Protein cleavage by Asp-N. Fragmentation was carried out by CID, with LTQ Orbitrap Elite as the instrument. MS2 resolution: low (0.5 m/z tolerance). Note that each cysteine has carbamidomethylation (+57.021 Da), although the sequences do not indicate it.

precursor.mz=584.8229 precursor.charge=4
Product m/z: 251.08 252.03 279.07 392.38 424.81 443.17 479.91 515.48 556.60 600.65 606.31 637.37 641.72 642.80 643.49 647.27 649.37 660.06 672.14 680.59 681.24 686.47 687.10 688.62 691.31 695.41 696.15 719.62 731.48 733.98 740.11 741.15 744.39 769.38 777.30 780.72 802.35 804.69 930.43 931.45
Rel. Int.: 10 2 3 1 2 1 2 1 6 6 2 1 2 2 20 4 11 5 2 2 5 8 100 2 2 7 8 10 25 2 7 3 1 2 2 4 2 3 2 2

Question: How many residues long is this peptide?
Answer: Length: 19 residues.

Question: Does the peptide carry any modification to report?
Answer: No reportable modification.

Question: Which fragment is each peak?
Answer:
ion	m/z
y10^2	660.06
y13^2 +VAA	780.72
y15^3 +QK	606.31
y17^3 +LE	687.10
b2 +DY	279.07
b5 +LEQ	649.37
b11^2	647.27
y11-18^2	686.47
a2	251.08
y16-17^3 or y16-18^3	643.49

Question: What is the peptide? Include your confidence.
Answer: DYLEQKVAAFKIPKKFYFT
ID confidence: near certain, 99%

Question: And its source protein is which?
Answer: Oxalate--CoA ligase (pcs60, O74976), residues 466 to 484.

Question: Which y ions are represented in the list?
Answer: y10, y13, y15 and y17.

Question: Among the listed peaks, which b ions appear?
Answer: b2, b5 and b11.

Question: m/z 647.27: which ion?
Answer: The peak at m/z 647.27 is assigned to b11^2, which represents the first 11 residues (DYLEQKVAAFK), charge 2+.